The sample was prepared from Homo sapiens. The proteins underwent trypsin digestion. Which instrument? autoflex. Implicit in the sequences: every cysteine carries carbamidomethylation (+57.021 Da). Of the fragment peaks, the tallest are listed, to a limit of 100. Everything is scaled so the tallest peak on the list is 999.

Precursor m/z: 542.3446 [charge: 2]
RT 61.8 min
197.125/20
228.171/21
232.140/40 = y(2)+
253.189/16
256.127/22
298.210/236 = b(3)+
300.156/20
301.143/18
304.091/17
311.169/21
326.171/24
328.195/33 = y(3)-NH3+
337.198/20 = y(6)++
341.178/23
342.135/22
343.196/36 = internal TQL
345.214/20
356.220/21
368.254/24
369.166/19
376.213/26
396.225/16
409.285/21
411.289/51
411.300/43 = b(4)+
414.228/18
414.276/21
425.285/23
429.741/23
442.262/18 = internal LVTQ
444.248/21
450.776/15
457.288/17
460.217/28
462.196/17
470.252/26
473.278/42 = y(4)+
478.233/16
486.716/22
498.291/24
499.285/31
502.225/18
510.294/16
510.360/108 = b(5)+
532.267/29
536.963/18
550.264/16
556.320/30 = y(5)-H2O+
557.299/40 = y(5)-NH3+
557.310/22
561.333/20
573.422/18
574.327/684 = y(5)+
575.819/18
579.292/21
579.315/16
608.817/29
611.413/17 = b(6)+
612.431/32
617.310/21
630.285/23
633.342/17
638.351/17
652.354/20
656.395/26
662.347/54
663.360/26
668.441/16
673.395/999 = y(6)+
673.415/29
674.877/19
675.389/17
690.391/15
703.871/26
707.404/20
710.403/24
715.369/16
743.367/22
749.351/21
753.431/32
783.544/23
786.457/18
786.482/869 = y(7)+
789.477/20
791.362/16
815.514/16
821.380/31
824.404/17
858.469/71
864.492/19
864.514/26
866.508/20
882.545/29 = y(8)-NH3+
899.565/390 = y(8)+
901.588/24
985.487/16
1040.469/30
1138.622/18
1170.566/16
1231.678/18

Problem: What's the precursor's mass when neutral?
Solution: The m/z less the proton mass (1.00728), all multiplied by 2, is 1082.675 Da.

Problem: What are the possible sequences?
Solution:
  ALLLVTQLGR (99%)